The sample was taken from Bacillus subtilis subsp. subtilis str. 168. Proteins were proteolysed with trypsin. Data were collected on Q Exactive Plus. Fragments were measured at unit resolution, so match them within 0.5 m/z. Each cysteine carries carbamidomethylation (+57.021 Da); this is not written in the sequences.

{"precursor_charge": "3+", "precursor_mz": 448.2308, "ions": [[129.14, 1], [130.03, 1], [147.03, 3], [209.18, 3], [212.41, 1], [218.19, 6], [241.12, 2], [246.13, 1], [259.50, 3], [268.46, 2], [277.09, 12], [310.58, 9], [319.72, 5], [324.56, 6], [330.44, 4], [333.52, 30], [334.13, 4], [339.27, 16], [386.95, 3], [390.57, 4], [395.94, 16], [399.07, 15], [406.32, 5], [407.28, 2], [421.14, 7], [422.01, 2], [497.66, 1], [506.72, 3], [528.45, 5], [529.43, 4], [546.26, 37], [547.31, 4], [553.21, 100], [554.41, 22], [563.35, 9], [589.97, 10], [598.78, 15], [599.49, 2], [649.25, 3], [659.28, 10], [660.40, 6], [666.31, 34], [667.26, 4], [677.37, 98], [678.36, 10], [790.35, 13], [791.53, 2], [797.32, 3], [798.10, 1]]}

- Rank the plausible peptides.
  HASQELMNTIAK (confidence 99%)

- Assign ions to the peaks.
  b5: 553.21
y6: 677.37
y5: 546.26
b6: 666.31
b6++: 333.52
b5 isotope: 554.41
y7++: 395.94
y6++: 339.27
b7++: 399.07
b11++: 598.78
y7: 790.35
b5++: 277.09
b11-H2O++: 589.97
y6 isotope: 678.36
b10++: 563.35
y2: 218.19
b6 isotope: 667.26
y5 isotope: 547.31
b9++: 506.72
b6-NH3: 649.25
b7: 797.32
b2: 209.18
y1: 147.03
y7 isotope: 791.53

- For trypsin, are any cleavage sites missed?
  It has none.